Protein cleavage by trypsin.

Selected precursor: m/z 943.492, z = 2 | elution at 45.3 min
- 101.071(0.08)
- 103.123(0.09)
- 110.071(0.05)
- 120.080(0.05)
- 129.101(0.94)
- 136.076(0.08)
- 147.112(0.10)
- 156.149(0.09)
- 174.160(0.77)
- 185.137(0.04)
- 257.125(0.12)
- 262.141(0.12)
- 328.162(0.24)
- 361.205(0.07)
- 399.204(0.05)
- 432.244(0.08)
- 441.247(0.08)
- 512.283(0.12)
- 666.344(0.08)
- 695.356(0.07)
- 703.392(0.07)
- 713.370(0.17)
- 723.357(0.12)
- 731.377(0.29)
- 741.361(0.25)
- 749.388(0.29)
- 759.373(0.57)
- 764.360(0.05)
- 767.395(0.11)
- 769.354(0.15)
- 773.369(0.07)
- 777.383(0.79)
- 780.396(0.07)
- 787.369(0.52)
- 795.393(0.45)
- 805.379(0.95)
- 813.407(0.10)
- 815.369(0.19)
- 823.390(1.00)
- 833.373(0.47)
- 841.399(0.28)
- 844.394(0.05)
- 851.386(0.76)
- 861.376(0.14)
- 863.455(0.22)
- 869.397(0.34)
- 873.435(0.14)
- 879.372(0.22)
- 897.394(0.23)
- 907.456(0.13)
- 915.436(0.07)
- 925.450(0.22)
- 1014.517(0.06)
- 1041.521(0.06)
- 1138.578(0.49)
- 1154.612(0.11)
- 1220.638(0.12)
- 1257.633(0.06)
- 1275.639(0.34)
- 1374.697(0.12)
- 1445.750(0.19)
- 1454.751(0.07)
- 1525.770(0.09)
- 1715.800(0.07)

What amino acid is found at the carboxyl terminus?
It is lysine (K).

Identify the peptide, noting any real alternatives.
GAQAIAVHPDFLYAAVDK
Assignment confidence: near certain, 99%

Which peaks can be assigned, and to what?
101.071 -> a2 | 110.071 -> immonium H | 120.080 -> immonium F | 129.101 -> y1-H2O | 136.076 -> immonium Y | 147.112 -> y1 | 257.125 -> b3 | 262.141 -> y2 | 328.162 -> b4 | 361.205 -> y3 | 432.244 -> y4 | 441.247 -> b5 | 512.283 -> b6 | 666.344 -> y6 | 731.377 -> b8-NH3 | 1041.521 -> y9 | 1138.578 -> y10 | 1220.638 -> b12 | 1257.633 -> y11-H2O | 1275.639 -> y11 | 1374.697 -> y12 | 1445.750 -> y13 | 1454.751 -> b14 | 1525.770 -> b15